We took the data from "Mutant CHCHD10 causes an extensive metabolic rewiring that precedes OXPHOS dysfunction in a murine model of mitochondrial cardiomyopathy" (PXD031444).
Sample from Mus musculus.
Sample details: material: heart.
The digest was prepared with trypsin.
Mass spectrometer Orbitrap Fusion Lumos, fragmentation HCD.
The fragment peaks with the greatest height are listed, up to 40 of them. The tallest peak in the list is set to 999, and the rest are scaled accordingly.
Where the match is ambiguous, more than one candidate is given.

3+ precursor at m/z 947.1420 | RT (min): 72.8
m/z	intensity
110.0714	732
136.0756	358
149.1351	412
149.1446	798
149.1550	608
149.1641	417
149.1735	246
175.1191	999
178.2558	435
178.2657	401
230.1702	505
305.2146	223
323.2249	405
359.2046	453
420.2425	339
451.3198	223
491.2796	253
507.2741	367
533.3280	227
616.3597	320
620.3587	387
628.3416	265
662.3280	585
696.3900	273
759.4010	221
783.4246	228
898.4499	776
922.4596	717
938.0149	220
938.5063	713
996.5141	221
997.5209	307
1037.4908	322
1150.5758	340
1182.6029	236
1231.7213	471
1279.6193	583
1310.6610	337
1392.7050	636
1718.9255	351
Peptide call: (tmtpro)-SDIYDVGAGQHLELDYASLEPSR, 99%
PTMs: a TMTpro tag on the N-terminus; Formula: C118[13C]7H192N30[15N]2O43; Precursor mass error: +1.6 ppm; Source protein: Intermembrane lipid transfer protein VPS13C (Vps13c, Q8BX70); Protein's organism: Mus musculus; Order not shown by the fragments: S1-D2, G7-G9, A17-E20, P21-S22
Matched peaks: {"110.0714": "immonium H", "136.0756": "immonium Y", "175.1191": "y1", "305.2146": "tag ion", "359.2046": "y3", "507.2741": "b2", "620.3587": "b3", "759.4010": "y7", "783.4246": "b4", "898.4499": "b5", "922.4596": "y8", "997.5209": "b6", "1037.4908": "y9", "1150.5758": "y10", "1182.6029": "b9", "1279.6193": "y11", "1310.6610": "b10", "1392.7050": "y12"}